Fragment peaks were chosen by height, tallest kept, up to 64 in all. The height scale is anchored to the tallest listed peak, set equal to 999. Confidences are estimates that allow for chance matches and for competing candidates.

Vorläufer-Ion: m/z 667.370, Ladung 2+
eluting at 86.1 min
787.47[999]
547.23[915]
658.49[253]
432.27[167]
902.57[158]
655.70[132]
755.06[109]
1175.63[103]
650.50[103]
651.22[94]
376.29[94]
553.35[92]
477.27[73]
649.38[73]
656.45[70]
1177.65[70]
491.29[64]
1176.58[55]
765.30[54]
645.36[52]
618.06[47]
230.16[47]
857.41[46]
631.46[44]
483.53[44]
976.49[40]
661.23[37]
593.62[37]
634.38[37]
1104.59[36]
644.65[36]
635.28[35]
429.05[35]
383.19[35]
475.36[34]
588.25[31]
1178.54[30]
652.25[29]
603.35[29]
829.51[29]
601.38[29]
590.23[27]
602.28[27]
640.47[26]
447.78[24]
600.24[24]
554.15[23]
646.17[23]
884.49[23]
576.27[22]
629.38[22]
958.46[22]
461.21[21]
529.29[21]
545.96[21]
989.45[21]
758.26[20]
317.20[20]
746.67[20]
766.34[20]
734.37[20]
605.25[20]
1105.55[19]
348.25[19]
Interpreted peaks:
376.29	y1
477.27	y2
576.27	y3
787.47	y5
902.57	y6
317.20	b1
432.27	b2
547.23	b3
758.26	b5
857.41	b6
958.46	b7
884.49	y6-H2O
529.29	b3-H2O
658.49	precursor-H2O++
Proposed peptide: [TMT6plex]-SDDPNVTK[TMT6plex]
Probability correct: 0.99
Molecular formula: C51[13C]8H98N12[15N]2O20 | Theoretical neutral mass: 1332.7291 Da | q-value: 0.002 | Protein match: Apoptosis-inducing factor 1, mitochondrial (Aifm1, Q9JM53) | Protein positions: 181-188 | Measured neutral mass: 1332.725 Da | Cleavage: one end was not made by the enzyme | Stretches of unproven order: P4-N5

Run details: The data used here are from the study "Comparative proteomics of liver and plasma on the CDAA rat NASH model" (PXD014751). Origin (species): Rattus norvegicus. Experimental condition: strain: Han Wistar (RjHan:WI); time: 12 weeks on diet; diet: CDAA and CSAA animals mixed in one TMT plex. Protein digestion was performed with trypsin. Spectra were acquired by CID fragmentation; the instrument was Orbitrap Fusion Lumos. Fragment masses are of low resolution, good to about 0.5 m/z.